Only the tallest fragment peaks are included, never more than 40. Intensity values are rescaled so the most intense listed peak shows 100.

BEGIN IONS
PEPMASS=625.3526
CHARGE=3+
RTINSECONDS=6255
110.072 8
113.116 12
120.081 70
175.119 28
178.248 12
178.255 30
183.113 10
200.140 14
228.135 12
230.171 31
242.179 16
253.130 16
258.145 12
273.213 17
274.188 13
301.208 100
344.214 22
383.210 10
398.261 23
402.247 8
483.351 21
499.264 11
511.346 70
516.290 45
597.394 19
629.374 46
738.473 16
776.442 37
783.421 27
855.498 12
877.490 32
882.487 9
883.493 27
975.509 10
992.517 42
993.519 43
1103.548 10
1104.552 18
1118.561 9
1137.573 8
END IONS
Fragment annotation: none
Ranked matches: no peptide assigned
Measured neutral mass: 1873.036 Da

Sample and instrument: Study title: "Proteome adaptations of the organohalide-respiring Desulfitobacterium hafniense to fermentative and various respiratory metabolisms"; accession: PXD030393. Taxonomy: Desulfitobacterium hafniense DCB-2. Experimental condition: strain: DCB-2; material: cells; extract: OFF-Gel peptide fraction; fraction: 04. Proteins were subjected to digestion with trypsin. Mass spectrometer Orbitrap Fusion Lumos, fragmentation HCD.